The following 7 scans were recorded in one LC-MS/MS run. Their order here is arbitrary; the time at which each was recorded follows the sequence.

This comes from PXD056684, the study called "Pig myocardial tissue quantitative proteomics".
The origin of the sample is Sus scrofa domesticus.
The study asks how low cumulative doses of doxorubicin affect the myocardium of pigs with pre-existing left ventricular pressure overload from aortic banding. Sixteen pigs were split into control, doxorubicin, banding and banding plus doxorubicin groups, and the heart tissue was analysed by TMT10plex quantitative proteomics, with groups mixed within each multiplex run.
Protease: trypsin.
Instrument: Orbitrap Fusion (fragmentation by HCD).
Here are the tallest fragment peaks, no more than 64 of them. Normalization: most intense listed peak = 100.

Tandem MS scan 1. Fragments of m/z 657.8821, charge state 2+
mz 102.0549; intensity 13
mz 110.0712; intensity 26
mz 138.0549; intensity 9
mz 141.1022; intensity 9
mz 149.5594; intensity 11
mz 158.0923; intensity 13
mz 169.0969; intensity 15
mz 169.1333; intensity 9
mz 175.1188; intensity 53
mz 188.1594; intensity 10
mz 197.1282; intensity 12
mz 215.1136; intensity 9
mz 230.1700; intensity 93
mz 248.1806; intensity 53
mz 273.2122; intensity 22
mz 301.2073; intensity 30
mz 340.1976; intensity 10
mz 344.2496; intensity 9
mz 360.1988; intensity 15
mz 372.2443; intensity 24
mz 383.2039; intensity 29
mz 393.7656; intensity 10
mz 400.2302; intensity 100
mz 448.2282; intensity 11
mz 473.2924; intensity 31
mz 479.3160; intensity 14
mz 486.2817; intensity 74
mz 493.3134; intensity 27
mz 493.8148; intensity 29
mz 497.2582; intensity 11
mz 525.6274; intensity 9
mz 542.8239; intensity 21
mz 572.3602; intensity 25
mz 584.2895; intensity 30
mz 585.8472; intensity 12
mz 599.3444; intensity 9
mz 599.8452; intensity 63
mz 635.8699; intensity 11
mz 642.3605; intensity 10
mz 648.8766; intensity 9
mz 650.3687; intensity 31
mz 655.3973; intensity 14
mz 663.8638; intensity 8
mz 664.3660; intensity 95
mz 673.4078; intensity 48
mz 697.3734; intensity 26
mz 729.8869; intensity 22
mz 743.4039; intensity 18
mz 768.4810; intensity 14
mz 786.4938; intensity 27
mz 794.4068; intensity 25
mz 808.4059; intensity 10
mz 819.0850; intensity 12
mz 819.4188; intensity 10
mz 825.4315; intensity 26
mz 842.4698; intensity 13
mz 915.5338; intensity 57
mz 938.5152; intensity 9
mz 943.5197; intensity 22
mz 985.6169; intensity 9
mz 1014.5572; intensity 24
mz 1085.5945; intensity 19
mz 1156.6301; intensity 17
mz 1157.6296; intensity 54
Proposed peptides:
1) [+229.1629]-AATVTLEPAGR, 99%
Peak labels: 175.1188 y1 | 400.2302 y4 | 642.3605 y6 | 743.4039 y7 | 842.4698 y8 | 943.5197 y9 | 1014.5572 y10 | 301.2073 b1 | 372.2443 b2 | 473.2924 b3 | 572.3602 b4 | 673.4078 b5 | 786.4938 b6 | 915.5338 b7 | 158.0923 y1-NH3 | 215.1136 y2-NH3 | 383.2039 y4-NH3 | 655.3973 b5-H2O | 768.4810 b6-H2O | 273.2122 a1 | 344.2496 a2 | 648.8766 precursor-H2O²⁺ | 102.0549 E immonium | 230.1700 tag ion
Recorded at 52.2 min

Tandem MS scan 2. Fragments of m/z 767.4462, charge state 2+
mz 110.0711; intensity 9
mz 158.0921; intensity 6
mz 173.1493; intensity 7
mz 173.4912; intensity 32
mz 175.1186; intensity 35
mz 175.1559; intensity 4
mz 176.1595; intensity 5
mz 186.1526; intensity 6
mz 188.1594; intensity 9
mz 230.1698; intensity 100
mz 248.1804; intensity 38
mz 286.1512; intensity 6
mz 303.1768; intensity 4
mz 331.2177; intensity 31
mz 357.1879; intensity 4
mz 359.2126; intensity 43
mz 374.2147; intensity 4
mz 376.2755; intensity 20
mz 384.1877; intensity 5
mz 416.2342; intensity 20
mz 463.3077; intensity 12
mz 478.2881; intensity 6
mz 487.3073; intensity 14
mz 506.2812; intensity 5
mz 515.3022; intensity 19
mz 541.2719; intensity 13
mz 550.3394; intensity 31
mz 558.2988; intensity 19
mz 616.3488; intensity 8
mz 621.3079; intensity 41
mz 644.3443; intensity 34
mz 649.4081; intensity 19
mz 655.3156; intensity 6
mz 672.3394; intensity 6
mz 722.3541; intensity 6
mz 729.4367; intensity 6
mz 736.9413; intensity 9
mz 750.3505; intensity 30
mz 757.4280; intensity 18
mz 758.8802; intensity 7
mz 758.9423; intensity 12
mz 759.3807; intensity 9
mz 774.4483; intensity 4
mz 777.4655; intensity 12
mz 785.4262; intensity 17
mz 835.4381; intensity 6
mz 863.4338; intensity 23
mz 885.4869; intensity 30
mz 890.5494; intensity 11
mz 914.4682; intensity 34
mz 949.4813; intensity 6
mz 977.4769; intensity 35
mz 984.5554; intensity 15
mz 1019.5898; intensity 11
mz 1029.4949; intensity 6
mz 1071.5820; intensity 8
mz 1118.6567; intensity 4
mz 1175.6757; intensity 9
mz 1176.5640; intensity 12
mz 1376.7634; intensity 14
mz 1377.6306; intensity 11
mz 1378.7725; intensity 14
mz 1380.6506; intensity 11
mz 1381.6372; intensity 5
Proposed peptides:
1) [+229.1629]-EGVELQVSSK[+229.1629], 99%
Peak labels: 376.2755 y1 | 463.3077 y2 | 550.3394 y3 | 649.4081 y4 | 777.4655 y5 | 890.5494 y6 | 1019.5898 y7 | 1118.6567 y8 | 1175.6757 y9 | 359.2126 b1 | 416.2342 b2 | 515.3022 b3 | 644.3443 b4 | 757.4280 b5 | 885.4869 b6 | 984.5554 b7 | 1071.5820 b8 | 331.2177 a1 | 487.3073 a3 | 616.3488 a4 | 729.4367 a5 | 230.1698 tag ion
Likely also present: [+229.1629]-EFDELNPSAQR, charge 2, m/z 767.89; its peaks: 175.1186 y1 | 303.1768 y2 | 374.2147 y3 | 506.2812 b2 | 558.2988 y5 | 621.3079 b3 | 672.3394 y6 | 750.3505 b4 | 785.4262 y7 | 863.4338 b5 | 914.4682 y8 | 977.4769 b6 | 1029.4949 y9 | 1176.5640 y10
Recorded at 70.4 min

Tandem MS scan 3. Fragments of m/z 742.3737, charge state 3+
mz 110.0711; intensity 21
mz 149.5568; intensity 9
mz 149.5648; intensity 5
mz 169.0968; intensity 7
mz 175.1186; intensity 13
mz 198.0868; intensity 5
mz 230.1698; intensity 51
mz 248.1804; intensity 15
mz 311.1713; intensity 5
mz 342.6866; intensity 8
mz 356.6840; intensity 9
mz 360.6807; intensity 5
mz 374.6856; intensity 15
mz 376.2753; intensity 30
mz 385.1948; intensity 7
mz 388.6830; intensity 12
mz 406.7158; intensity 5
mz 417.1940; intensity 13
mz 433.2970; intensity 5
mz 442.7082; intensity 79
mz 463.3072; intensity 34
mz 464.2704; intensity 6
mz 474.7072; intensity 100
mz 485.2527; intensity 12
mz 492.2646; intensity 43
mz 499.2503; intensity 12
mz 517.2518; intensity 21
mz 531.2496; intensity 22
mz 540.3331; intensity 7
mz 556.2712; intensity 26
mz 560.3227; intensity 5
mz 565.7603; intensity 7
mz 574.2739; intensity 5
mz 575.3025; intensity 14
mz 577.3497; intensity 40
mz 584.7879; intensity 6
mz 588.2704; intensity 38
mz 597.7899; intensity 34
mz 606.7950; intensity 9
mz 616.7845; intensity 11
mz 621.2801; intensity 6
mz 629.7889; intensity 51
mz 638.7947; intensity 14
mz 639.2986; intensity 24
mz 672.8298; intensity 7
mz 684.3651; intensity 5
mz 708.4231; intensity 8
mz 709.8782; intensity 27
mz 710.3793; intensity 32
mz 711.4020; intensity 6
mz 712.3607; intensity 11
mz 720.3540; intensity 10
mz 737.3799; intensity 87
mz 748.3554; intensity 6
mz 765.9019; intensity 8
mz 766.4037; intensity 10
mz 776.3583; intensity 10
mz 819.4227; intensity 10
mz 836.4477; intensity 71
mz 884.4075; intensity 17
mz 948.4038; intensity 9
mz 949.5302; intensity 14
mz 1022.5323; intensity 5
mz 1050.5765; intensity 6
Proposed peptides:
1) [+229.1629]-FDM[+15.9949]HGDINTIVC[+57.0215]NSK[+229.1629], 99%
Peak labels: 376.2753 y1 | 463.3072 y2 | 577.3497 y3 | 737.3799 y4 | 836.4477 y5 | 949.5302 y6 | 1050.5765 y7 | 492.2646 b2 | 639.2986 b3 | 776.3583 b4 | 388.6830 b4²⁺ | 417.1940 b5²⁺ | 948.4038 b6 | 474.7072 b6²⁺ | 531.2496 b7²⁺ | 588.2704 b8²⁺ | 638.7947 b9²⁺ | 560.3227 y3-NH3 | 720.3540 y4-NH3 | 360.6807 y4-NH3²⁺ | 819.4227 y5-NH3 | 575.3025 b3-CH4SO | 712.3607 b4-CH4SO | 884.4075 b6-CH4SO | 629.7889 b9-H2O²⁺ | 464.2704 a2 | 110.0711 H immonium | 230.1698 tag ion
Recorded at 91.9 min

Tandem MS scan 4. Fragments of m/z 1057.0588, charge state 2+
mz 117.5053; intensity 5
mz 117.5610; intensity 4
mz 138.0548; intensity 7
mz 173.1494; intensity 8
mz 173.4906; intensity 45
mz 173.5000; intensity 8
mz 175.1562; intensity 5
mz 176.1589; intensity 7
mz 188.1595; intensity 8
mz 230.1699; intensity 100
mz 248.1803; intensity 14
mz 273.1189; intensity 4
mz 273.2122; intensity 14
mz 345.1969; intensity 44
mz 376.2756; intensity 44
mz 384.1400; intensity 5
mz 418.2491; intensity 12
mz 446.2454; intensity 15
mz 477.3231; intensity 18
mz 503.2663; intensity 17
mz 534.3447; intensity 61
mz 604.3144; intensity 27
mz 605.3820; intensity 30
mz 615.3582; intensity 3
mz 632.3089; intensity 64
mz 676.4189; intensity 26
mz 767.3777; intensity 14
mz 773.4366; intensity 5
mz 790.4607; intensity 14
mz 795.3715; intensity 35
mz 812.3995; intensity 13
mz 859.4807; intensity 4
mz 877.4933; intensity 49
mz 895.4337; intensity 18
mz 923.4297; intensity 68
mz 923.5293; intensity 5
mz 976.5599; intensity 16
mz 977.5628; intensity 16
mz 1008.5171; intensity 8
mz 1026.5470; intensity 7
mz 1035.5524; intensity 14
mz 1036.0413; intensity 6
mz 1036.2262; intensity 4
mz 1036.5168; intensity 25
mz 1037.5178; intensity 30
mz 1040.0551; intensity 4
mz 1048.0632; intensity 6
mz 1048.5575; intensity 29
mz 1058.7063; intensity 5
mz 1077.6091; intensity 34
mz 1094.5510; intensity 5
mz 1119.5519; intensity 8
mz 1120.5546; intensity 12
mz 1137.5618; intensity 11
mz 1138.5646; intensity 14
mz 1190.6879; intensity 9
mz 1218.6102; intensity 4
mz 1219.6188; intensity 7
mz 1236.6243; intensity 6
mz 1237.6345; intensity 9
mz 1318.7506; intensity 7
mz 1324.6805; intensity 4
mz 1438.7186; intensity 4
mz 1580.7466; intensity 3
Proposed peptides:
1) [+229.1629]-DTGEYQITVSNAAGTK[+229.1629], 99%
Peak labels: 376.2756 y1 | 477.3231 y2 | 534.3447 y3 | 605.3820 y4 | 676.4189 y5 | 790.4607 y6 | 877.4933 y7 | 976.5599 y8 | 1077.6091 y9 | 1190.6879 y10 | 1318.7506 y11 | 345.1969 b1 | 446.2454 b2 | 503.2663 b3 | 632.3089 b4 | 795.3715 b5 | 923.4297 b6 | 1036.5168 b7 | 1137.5618 b8 | 1236.6243 b9 | 773.4366 y6-NH3 | 859.4807 y7-H2O | 1119.5519 b8-H2O | 1218.6102 b9-H2O | 418.2491 a2 | 604.3144 a4 | 767.3777 a5 | 895.4337 a6 | 1008.5171 a7 | 1048.0632 precursor-H2O²⁺ | 1048.5575 precursor-NH3²⁺ | 273.1189 int(SNA) | 230.1699 tag ion | 977.5628 y8 M+1 | 1037.5178 b7 M+1 | 1138.5646 b8 M+1
Recorded at 82.9 min

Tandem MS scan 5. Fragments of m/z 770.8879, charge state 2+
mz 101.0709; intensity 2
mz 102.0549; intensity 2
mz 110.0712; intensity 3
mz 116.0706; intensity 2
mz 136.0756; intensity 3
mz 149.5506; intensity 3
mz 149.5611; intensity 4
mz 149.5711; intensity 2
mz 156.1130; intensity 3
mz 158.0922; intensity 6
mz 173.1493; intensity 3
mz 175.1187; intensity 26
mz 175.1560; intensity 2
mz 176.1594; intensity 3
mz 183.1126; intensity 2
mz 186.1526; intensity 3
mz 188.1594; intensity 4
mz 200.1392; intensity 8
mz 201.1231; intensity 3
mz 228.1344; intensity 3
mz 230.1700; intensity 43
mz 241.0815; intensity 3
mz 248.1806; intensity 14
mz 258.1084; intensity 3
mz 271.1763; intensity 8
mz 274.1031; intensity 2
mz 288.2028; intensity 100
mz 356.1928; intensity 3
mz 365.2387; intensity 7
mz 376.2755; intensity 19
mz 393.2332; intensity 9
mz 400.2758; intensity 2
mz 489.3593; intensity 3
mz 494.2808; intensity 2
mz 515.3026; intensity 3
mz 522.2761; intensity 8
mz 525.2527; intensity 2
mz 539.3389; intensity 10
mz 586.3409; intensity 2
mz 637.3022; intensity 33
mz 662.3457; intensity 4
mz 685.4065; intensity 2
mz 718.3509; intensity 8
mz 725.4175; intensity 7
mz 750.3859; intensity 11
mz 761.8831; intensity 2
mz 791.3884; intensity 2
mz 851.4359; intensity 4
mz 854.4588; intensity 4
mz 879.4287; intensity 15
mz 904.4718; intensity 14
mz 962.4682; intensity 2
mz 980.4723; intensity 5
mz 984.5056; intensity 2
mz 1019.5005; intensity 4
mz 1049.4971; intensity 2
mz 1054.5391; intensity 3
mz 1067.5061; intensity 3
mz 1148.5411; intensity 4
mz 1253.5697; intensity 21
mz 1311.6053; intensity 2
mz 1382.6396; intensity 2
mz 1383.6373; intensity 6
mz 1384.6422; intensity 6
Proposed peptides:
1) [+229.1629]-YEDLETSADLR, 99%
Peak labels: 175.1187 y1 | 288.2028 y2 | 662.3457 y6 | 791.3884 y7 | 904.4718 y8 | 1019.5005 y9 | 1148.5411 y10 | 393.2332 b1 | 522.2761 b2 | 637.3022 b3 | 750.3859 b4 | 879.4287 b5 | 980.4723 b6 | 1067.5061 b7 | 1253.5697 b9 | 158.0922 y1-NH3 | 271.1763 y2-NH3 | 962.4682 b6-H2O | 1049.4971 b7-H2O | 365.2387 a1 | 494.2808 a2 | 851.4359 a5 | 761.8831 precursor-H2O²⁺ | 274.1031 int(SAD) | 102.0549 E immonium | 136.0756 Y immonium | 230.1700 tag ion
Recorded at 82.3 min

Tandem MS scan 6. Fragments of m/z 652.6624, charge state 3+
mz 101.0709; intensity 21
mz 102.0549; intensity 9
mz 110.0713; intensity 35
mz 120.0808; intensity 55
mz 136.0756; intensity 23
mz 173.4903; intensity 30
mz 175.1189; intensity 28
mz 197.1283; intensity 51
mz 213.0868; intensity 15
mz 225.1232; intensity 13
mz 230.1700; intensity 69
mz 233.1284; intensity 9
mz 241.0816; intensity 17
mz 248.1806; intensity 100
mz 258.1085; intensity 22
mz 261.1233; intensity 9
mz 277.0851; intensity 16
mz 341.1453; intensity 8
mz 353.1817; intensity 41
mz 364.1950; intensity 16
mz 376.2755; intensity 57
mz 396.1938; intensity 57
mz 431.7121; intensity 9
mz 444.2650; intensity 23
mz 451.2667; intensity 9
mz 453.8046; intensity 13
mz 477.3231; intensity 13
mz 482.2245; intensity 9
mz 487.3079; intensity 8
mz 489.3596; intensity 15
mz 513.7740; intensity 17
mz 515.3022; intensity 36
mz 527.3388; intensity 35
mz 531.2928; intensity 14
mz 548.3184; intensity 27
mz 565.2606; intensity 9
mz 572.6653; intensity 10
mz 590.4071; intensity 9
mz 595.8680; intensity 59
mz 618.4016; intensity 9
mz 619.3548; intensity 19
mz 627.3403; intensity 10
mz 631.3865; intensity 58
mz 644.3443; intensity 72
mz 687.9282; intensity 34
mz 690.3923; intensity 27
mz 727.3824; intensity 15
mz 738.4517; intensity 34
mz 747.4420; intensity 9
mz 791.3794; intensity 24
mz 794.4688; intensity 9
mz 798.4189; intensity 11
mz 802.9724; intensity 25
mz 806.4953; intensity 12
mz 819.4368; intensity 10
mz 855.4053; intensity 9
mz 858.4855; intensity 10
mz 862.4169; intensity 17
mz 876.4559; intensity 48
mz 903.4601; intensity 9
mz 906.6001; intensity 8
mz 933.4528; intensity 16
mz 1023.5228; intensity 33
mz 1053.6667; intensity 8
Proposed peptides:
1) [+229.1629]-VDAEM[+15.9949]AAFGEAAPYLR, 99%
Peak labels: 175.1189 y1 | 451.2667 y3 | 548.3184 y4 | 619.3548 y5 | 690.3923 y6 | 819.4368 y7 | 876.4559 y8 | 1023.5228 y9 | 444.2650 b2 | 515.3022 b3 | 644.3443 b4 | 791.3794 b5 | 862.4169 b6 | 933.4528 b7 | 531.2928 y4-NH3 | 727.3824 b5-CH4SO | 798.4189 b6-CH4SO | 487.3079 a3 | 258.1085 int(GEA) | 102.0549 E immonium | 120.0808 F immonium | 136.0756 Y immonium | 230.1700 tag ion
Recorded at 151.8 min

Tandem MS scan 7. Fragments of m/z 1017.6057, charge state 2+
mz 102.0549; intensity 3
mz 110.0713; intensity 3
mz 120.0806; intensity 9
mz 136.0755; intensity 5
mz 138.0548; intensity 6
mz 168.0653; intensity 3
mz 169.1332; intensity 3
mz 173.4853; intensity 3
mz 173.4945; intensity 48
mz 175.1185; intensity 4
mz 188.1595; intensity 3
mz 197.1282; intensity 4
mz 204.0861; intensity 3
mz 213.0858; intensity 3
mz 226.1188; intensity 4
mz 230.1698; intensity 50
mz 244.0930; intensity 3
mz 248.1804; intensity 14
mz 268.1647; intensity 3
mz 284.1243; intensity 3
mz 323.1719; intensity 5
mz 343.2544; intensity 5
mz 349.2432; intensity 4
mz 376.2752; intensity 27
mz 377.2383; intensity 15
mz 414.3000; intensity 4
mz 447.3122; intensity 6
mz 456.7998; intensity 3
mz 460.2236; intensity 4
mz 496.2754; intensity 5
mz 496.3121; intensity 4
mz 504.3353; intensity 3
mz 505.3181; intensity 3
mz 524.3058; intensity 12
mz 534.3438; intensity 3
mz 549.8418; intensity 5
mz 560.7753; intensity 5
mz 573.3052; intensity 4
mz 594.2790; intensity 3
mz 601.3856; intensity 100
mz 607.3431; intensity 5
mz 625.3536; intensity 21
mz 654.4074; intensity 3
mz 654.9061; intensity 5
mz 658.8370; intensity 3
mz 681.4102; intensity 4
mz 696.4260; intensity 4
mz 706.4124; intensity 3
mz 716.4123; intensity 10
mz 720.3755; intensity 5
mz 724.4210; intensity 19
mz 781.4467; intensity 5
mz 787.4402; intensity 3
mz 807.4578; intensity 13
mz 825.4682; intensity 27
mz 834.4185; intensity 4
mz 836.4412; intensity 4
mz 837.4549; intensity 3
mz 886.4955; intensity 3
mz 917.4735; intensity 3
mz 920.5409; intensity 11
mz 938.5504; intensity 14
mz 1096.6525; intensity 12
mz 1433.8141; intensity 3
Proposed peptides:
1) [+229.1629]-FFTVTLPVALDPGAK[+229.1629], 99%
Peak labels: 376.2752 y1 | 447.3122 y2 | 504.3353 y3 | 601.3856 y4 | 716.4123 y5 | 1096.6525 y9 | 377.2383 b1 | 524.3058 b2 | 625.3536 b3 | 724.4210 b4 | 825.4682 b5 | 938.5504 b6 | 1433.8141 b11 | 696.4260 y12-H2O²⁺ | 607.3431 b3-H2O | 706.4124 b4-H2O | 807.4578 b5-H2O | 920.5409 b6-H2O | 349.2432 a1 | 496.3121 a2 | 169.1332 int(PV-CO) | 197.1282 int(PV) | 213.0858 int(DP) | 226.1188 int(PGA) | 268.1647 int(PVA) | 496.2754 int(PVALD) | 120.0806 F immonium | 230.1698 tag ion
Recorded at 265.7 min